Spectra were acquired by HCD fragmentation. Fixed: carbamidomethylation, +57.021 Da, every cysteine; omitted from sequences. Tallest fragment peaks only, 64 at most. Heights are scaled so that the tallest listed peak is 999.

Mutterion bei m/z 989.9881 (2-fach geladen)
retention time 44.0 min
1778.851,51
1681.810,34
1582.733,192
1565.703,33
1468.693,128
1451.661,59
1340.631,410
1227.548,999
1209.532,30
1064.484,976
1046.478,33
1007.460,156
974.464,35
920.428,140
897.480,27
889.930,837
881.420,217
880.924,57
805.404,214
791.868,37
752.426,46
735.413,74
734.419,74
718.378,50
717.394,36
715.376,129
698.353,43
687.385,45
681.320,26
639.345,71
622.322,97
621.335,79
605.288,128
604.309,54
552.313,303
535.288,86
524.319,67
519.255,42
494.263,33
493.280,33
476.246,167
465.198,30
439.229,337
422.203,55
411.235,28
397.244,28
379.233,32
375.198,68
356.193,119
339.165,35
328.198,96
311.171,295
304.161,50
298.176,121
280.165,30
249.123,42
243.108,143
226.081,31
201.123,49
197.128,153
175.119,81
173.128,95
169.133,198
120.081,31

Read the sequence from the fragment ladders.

Precursor (2+) at m/z 989.9881: neutral mass 1977.962 Da.

The y ladder begins at 19.018 (water plus a proton) and is read from the C-terminus:
y1 175.119: +156.101 = R
y2 304.161: +129.042 = E
y3 375.198: +71.037 = A
y4 476.246: +101.048 = T
y5 605.288: +129.042 = E
y6 718.378: +113.090 = L/I
y7 805.404: +87.026 = S
y8 920.428: +115.024 = D
y9 1007.460: +87.032 = S
y10 1064.484: +57.024 = G
y11 1227.548: +163.064 = Y
y12 1340.631: +113.083 = L/I
y13 1468.693: +128.062 = Q
y14 1582.733: +114.040 = N
y15 1681.810: +99.077 = V
y16 1778.851: +97.041 = P
Delta (MH+ - last y): 200.12 = maybe L/I + S, or T + V; order not shown

Beginning at a proton (1.007), read the b ions from the N-terminus:
b2 201.123: +200.116 = maybe L/I + S, or T + V; order not shown
b3 298.176: +97.053 = P
b4 397.244: +99.068 = V
b6 639.345: +242.101 = maybe N + Q; order not shown
b7 752.426: +113.081 = L/I

Partial sequence: [200.116]PVNQLYGSDSLETAER. Read L as L or I.

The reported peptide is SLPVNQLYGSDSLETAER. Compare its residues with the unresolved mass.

SL weighs 200.116, for the gap of 200.116.
Peptide mass: 1977.964 Da (calculated).

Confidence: confident, 99%
Labelled peaks: 175.12 y1, 304.16 y2, 375.20 y3, 476.25 y4, 605.29 y5, 718.38 y6, 805.40 y7, 920.43 y8, 1007.46 y9, 1064.48 y10, 1227.55 y11, 1340.63 y12, 1468.69 y13, 1582.73 y14, 791.87 y14²⁺, 1681.81 y15, 1778.85 y16, 889.93 y16²⁺, 201.12 b2, 298.18 b3, 397.24 b4, 639.35 b6, 752.43 b7, 1046.48 y10-H2O, 1209.53 y11-H2O, 1451.66 y13-NH3, 1565.70 y14-NH3, 880.92 y16-H2O²⁺, 881.42 y16-NH3²⁺, 280.17 b3-H2O, 379.23 b4-H2O, 493.28 b5-H2O, 494.26 b5-NH3, 621.34 b6-H2O, 622.32 b6-NH3, 734.42 b7-H2O, 897.48 b8-H2O, 173.13 a2, 169.13 internal-PV-CO, 197.13 internal-PV, 243.11 internal-NQ, 311.17 internal-PVN, 356.19 internal-NQL, 439.23 internal-PVNQ, 519.26 internal-NQLY, 552.31 internal-PVNQL, 715.38 internal-PVNQLY